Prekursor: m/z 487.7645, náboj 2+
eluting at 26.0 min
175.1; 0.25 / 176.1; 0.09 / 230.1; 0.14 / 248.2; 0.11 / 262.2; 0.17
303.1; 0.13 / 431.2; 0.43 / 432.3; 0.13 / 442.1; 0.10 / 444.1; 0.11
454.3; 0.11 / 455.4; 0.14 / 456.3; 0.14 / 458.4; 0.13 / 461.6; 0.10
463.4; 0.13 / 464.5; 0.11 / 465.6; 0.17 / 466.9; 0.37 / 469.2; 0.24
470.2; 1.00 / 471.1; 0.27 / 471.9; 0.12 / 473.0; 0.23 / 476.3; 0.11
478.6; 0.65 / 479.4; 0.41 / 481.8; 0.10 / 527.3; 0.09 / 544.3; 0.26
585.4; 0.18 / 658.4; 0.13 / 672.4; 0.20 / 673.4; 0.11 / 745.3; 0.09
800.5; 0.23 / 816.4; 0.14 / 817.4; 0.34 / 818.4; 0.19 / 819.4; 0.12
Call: (tmt)-SNPGSQR, almost certain, 98%
Modified residues: a TMT 6/10/11-plex tag on the N-terminus | Formula: C36[13C]4H68N13[15N]O14 | Calculated monoisotopic mass: 973.5144 Da | Protein match: Kinesin-like protein KIF26B (KIF26B, Q2KJY2) | Species: Homo sapiens | Stretches of unproven order: P3-G4
Marked peaks: y(1) at 175.1; y(2) at 303.1; y(5) at 544.3; y(6) at 658.4; b(2) at 431.2; b(4) at 585.4; b(5) at 672.4; b(6) at 800.5; y(5)-NH3 at 527.3; parent-H2O^2+ at 478.6; b(2) isotope at 432.3; b(5) isotope at 673.4

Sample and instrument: Taxonomy: Homo sapiens. Proteins were cut into peptides with trypsin. Setup: Orbitrap Fusion, CID. Expect fragment mass errors of up to 0.5 m/z.